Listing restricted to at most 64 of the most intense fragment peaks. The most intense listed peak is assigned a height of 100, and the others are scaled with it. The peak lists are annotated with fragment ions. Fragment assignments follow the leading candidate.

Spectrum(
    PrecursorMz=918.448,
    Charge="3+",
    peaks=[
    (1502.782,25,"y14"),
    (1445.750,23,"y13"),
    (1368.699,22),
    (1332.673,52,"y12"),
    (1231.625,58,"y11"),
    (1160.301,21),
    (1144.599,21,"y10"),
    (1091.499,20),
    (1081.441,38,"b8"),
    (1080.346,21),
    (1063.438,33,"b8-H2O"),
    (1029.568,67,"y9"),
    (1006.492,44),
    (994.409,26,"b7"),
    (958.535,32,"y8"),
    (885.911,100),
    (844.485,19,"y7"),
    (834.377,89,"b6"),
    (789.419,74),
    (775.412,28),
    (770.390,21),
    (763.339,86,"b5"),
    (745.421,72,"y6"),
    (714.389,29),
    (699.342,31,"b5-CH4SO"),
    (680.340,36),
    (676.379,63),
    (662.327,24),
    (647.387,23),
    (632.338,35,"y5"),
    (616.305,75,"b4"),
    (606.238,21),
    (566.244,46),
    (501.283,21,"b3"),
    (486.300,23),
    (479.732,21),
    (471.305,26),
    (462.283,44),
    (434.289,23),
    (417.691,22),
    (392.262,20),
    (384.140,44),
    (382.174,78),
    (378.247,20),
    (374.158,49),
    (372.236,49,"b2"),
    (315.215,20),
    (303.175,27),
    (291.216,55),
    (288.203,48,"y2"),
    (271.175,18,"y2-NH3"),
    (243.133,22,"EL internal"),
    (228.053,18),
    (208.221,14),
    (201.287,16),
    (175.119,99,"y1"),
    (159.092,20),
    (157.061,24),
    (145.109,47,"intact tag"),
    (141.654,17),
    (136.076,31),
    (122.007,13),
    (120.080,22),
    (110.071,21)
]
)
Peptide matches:
1) (+144.10)-LNEDM(+15.99)AC(+57.02)SVAGITSDANVLTNELR (confidence 0.99)
PTMs: an iTRAQ 4-plex tag on the N-terminus, oxidation on M5 and carbamidomethylation on C7
Theoretical neutral mass: 2752.3129 Da
Organism: Mus musculus
Observed mass: 2752.322 Da
Stretches of unproven order: L1-N2, V9-A10, T20-E22

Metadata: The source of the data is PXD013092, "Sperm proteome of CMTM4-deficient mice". Organism: Mus musculus. Experimental condition: material: sperm; itraq mix: Cmtm4 knockout and wild type. The proteins were cleaved with trypsin. The instrument was Q Exactive.